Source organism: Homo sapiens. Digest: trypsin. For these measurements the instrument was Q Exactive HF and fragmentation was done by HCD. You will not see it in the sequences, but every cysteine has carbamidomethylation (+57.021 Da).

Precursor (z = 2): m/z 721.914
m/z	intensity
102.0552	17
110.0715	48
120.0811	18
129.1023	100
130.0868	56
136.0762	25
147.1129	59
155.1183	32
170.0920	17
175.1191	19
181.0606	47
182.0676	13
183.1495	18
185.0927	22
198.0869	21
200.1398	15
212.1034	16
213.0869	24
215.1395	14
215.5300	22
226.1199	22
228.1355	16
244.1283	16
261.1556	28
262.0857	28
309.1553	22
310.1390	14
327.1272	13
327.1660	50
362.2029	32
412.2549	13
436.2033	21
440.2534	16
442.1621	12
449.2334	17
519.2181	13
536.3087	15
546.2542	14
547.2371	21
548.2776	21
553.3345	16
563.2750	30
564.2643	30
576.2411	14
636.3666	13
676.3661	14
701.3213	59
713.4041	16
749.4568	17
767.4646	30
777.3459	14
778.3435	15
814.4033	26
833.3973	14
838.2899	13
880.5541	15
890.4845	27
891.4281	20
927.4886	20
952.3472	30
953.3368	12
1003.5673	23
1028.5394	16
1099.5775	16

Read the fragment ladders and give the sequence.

The precursor at m/z 721.914 with charge 2+ has a neutral mass of 1441.813 Da.

y ladder as read from the C-terminus, with water plus a proton (19.018) as the base:
y1 147.1129: +128.0951 = K
y2 261.1556: +114.0427 = N
y3 362.2029: +101.0473 = T
y4 449.2334: +87.0305 = S
y5 563.2750: +114.0416 = N
y6 676.3661: +113.0911 = L/I
y8 890.4845: +214.1184 = a gap that could be L/I + T
y9 1003.5673: +113.0828 = L/I
Subtracting the last y ion from MH+: 439.25 = an unread stretch

Reading from the N-terminal end, the b series starts at a proton (1.007):
b1 155.1183: +154.1110 = K with the terminal +26.02
b3 327.1660: +172.0477 = a gap that could be D + G
b4 440.2534: +113.0874 = L/I
b5 553.3345: +113.0811 = L/I
b7 767.4646: +214.1301 = a gap that could be L/I + T
b8 880.5541: +113.0895 = L/I

These singly charged ions give only part of the sequence: [Delta:H(2)C(2)]-K[172.0477 Da]LL[214.1301 Da]LNSTNK. I and L are not distinguished.

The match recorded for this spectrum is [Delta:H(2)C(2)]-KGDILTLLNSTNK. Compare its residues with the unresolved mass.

172.0477 Da is GD, whose residues add up to 172.048.
214.1301 Da is TL, whose residues add up to 214.132.
Whole peptide: calculated 1441.814 Da, measured 1441.813.

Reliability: highly likely, 85%
Fragment ions:
129.10  y1-H2O
130.09  y1-NH3
147.11  y1
155.12  b1
244.13  y2-NH3
261.16  y2
309.16  b3-H2O
310.14  b3-NH3
327.17  b3
362.20  y3
412.25  a4
440.25  b4
449.23  y4
536.31  b5-NH3
546.25  y5-NH3
553.33  b5
563.28  y5
636.37  b6-H2O
676.37  y6
713.40  prec-NH3^2
749.46  b7-H2O
767.46  b7
880.55  b8
890.48  y8
1003.57  y9